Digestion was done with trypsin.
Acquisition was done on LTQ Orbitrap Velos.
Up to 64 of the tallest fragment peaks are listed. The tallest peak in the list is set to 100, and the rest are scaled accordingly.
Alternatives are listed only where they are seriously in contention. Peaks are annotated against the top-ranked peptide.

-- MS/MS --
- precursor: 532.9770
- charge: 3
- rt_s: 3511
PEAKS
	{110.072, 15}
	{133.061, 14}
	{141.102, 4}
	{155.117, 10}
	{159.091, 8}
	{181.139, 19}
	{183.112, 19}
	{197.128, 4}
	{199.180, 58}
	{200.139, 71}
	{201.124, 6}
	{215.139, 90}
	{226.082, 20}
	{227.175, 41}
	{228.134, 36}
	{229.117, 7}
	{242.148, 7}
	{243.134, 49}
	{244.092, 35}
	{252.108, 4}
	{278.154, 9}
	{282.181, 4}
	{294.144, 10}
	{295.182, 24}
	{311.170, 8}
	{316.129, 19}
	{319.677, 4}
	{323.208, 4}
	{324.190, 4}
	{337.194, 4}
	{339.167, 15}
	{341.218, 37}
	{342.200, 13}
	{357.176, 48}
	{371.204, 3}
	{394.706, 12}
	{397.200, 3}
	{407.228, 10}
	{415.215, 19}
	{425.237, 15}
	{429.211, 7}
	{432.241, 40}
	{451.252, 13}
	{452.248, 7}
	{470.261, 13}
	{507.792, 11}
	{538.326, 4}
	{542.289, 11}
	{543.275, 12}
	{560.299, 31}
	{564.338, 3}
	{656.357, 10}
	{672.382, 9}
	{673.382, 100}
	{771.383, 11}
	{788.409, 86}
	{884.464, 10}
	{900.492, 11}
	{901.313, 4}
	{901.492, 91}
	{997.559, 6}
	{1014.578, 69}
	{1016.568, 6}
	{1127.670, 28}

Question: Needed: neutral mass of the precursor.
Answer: Applying (m/z − 1.00728) × 3 yields 1595.909 Da.

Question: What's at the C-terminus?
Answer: The residue is arginine (R).

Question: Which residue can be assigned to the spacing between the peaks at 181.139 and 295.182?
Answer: Delta = 114.043; match: asparagine (N) (residue mass 114.043).

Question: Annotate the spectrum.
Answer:
181.139: y1 +R(+6.02)
295.182: y2 +N
432.241: y3 +H
560.299: y4 +Q
673.382: y5 +L
337.194: y5++
788.409: y6 +D
394.706: y6++
901.492: y7 +L
451.252: y7++
1014.578: y8 +L
507.792: y8++
1127.670: y9 +L
564.338: y9++
243.134: b2 +LE
357.176: b3 +N
470.261: b4 +L
278.154: y2-NH3
415.215: y3-NH3
542.289: y4-H2O
543.275: y4-NH3
656.357: y5-NH3
771.383: y6-NH3
884.464: y7-NH3
997.559: y8-NH3
339.167: b3-H2O
452.248: b4-H2O
215.139: a2
199.180: internal-LL-CO
200.139: internal-NL-CO
201.124: internal-LD-CO
226.082: internal-EN-H2O
227.175: internal-LL
228.134: internal-NL
229.117: internal-LD
242.148: internal-LQ
244.092: internal-EN
252.108: internal-HN
341.218: internal-NLL
342.200: internal-LLD
110.072: imm H

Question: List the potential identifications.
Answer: LENLLLLDLQHNR(+6.02)
Match confidence: very high, 99%

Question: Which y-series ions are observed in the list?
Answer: y1, y2, y3, y4, y5, y6, y7, y8 and y9.

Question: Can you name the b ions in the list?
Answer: b2, b3 and b4.

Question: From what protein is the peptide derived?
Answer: Prolargin (PRELP, P51888), residues 194 to 206.